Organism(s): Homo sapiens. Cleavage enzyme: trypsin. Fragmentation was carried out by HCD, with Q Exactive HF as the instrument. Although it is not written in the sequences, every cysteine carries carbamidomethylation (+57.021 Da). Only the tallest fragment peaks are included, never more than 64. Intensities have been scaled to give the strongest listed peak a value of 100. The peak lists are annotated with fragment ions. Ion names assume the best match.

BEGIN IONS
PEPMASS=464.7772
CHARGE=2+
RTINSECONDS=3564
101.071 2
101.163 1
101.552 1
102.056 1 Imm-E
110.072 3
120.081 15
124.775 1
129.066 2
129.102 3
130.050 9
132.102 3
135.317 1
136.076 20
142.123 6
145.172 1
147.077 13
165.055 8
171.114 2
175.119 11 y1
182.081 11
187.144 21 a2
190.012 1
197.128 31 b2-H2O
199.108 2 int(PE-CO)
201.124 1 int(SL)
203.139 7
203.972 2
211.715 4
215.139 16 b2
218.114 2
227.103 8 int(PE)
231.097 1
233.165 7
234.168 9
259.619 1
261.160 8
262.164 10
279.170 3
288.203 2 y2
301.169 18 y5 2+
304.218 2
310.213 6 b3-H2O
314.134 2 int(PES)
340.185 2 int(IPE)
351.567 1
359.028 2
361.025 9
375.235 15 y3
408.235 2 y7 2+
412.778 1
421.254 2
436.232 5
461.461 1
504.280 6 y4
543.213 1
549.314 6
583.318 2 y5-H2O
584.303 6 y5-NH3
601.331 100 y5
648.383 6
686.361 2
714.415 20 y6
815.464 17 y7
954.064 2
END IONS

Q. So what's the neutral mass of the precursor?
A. In daltons, 927.540, from (m/z − 1.00728) × 2.

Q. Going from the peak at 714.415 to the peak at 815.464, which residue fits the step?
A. They sit 101.049 apart, and that matches threonine (T) (residue mass 101.048).

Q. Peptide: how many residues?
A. Residue count: 8.

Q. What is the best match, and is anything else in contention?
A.
1. ITIPESLR (confidence 99%)

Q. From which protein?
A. Toll-interacting protein (TOLLIP, Q9H0E2), residues 136 to 143.